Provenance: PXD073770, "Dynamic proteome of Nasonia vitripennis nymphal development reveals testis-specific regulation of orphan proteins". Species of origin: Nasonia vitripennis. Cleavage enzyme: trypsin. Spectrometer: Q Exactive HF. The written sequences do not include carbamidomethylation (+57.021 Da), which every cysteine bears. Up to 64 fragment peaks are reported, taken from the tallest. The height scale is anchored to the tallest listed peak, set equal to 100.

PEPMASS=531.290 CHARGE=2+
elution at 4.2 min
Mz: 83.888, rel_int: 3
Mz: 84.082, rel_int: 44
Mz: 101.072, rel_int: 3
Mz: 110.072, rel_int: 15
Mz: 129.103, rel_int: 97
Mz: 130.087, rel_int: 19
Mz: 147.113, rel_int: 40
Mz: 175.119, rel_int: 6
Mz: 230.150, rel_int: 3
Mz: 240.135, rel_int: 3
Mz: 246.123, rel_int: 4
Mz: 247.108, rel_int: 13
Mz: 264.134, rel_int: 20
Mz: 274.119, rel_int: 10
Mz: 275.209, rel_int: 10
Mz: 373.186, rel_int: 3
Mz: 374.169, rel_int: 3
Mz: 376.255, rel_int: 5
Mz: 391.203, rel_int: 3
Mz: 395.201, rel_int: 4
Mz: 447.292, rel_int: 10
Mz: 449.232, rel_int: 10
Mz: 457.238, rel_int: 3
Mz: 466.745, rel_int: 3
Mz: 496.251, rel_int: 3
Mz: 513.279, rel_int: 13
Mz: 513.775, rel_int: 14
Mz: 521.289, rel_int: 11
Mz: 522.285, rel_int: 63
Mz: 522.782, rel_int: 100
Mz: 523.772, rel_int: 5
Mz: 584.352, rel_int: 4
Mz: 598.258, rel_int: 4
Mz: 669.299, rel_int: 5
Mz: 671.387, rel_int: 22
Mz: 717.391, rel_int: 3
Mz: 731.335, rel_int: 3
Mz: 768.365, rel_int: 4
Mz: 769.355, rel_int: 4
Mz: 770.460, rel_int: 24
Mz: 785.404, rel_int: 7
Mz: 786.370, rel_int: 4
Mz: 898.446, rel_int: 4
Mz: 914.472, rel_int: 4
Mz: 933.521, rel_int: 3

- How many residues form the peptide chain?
  The peptide is 9 residues long.

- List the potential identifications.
  QYVSHATKK
Conf.: 0.99

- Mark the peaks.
  147.11 (y1 +K), 275.21 (y2 +K), 376.26 (y3 +T), 447.29 (y4 +A), 584.35 (y5 +H), 671.39 (y6 +S), 770.46 (y7 +V), 933.52 (y8 +Y), 391.20 (b3 +QYV), 129.10 (y1-H2O), 130.09 (y1-NH3), 274.12 (b2-H2O), 373.19 (b3-H2O), 374.17 (b3-NH3), 598.26 (b5-NH3), 669.30 (b6-NH3), 769.36 (b7-H2O), 898.45 (b8-NH3), 449.23 (b8-H2O 2+), 101.07 (a1), 264.13 (a2), 522.29 (p-H2O 2+), 522.78 (p-NH3 2+), 230.15 (int(TK)), 84.08 (imm K-NH3), 110.07 (imm H)

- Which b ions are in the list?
  b3.